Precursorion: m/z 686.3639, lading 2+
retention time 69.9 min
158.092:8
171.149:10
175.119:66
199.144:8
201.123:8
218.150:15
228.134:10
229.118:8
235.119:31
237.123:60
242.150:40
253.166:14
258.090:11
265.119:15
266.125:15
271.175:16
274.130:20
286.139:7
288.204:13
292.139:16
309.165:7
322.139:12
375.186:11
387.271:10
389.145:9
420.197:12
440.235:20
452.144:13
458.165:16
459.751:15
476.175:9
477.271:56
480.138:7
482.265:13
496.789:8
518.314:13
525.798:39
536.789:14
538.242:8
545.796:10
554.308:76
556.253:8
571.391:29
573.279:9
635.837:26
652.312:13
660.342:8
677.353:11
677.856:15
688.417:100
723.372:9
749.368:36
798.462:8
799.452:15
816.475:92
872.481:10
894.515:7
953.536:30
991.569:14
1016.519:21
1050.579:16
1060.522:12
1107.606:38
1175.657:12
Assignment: TYGPHQGLMVIR
Chance of being right: 0.99
Mods: none; Calculated mass: 1370.7129 Da; Error: +0.3 ppm; Intensity explained: 63%; Bonds covered: 10 of 11; Observed mass: 1370.713 Da; Residues the ladder does not order: G7-L8
Marked peaks:
158.092:8 y1-NH3
171.149:10 none
175.119:66 y1
199.144:8 none
201.123:8 none
218.150:15 none
228.134:10 none
229.118:8 none
235.119:31 PH internal
237.123:60 a2
242.150:40 none
253.166:14 none
258.090:11 none
265.119:15 b2
266.125:15 HQ internal
271.175:16 y2-NH3
274.130:20 none
286.139:7 none
288.204:13 y2
292.139:16 GPH internal
309.165:7 none
322.139:12 b3
375.186:11 none
387.271:10 y3
389.145:9 none
420.197:12 GPHQ internal
440.235:20 none
452.144:13 none
458.165:16 none
459.751:15 none
476.175:9 none
477.271:56 y8^2+
480.138:7 none
482.265:13 none
496.789:8 none
518.314:13 y4
525.798:39 y9^2+
536.789:14 none
538.242:8 b5-H2O
545.796:10 y10-NH3^2+
554.308:76 y10^2+
556.253:8 b5
571.391:29 none
573.279:9 none
635.837:26 y11^2+
652.312:13 none
660.342:8 none
677.353:11 precursor-H2O^2+
677.856:15 precursor-NH3^2+
688.417:100 y6
723.372:9 none
749.368:36 none
798.462:8 none
799.452:15 y7-NH3
816.475:92 y7
872.481:10 none
894.515:7 none
953.536:30 y8
991.569:14 none
1016.519:21 none
1050.579:16 y9
1060.522:12 none
1107.606:38 y10
1175.657:12 none

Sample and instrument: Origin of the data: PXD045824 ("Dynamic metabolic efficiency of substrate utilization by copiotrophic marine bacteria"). The study's record names Alteromonas macleodii and Ruegeria pomeroyi DSS-3. The sample: strain: DSS-3; material: cells; medium: acetate. The proteins had been digested by trypsin. Spectrometer: Orbitrap Fusion.